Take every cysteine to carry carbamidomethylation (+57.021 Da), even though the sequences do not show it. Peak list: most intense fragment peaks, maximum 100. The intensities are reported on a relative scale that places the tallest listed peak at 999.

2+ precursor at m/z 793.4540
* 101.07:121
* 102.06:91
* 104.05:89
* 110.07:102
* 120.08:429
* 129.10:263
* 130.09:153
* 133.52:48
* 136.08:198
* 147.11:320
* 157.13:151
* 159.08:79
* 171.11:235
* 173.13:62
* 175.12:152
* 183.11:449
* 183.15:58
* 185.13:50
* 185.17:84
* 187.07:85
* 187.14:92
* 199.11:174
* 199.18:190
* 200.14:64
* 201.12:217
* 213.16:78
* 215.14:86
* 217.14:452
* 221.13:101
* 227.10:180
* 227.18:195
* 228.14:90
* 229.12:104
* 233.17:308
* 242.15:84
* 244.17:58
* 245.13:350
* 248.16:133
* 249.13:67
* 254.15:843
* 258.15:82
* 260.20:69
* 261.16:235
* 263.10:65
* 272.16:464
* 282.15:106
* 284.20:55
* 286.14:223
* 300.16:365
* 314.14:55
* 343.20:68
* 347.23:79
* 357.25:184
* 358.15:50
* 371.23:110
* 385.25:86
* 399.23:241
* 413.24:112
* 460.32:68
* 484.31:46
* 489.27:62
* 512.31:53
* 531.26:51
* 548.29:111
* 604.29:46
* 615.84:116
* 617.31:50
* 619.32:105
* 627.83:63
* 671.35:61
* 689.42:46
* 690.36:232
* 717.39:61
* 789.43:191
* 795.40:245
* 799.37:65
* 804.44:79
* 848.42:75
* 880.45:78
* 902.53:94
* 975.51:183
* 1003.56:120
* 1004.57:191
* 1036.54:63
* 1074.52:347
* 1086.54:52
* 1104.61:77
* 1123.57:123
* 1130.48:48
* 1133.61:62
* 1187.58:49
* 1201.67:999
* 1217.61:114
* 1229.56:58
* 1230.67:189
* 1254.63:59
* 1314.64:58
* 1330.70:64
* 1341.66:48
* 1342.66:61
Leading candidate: ISAIPTTLVAAPFER - almost certain, 99%
Mods: none; Calculated mass: 1584.8875 Da; Error: +3.7 ppm; Protein's organism: Candida albicans; Observed mass: 1584.893 Da; Specificity: one end was not made by the enzyme
Ions assigned: y1 (175.12) | y4 (548.29) | y5 (619.32) | y6 (690.36) | y7 (789.43) | y9 (1003.56) | y10 (1104.61) | y11 (1201.67) | b2 (201.12) | b3 (272.16) | b4 (385.25) | y4-NH3 (531.26) | b2-H2O (183.11) | b3-H2O (254.15) | a2 (173.13) | a3 (244.17) | a4 (357.25) | internal VAA (242.15) | internal PTT-H2O (282.15) | internal LVA (284.20) | internal PTT (300.16) | internal IPTT (413.24) | internal PTTLV (512.31) | imm(E) (102.06) | imm(F) (120.08)

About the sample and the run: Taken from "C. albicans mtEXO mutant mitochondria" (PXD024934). Sample species: Candida albicans. Isolated mitochondria; filter-aided sample preparation with trypsin digestion on 30 kDa spin filters; LC-MS/MS on an LTQ Orbitrap Elite. Sample details: material: isolated mitochondria; extract: FASP trypsin digest. Proteolysis: trypsin. The peptide ions were fragmented by HCD; the mass spectrometer was LTQ Orbitrap Elite.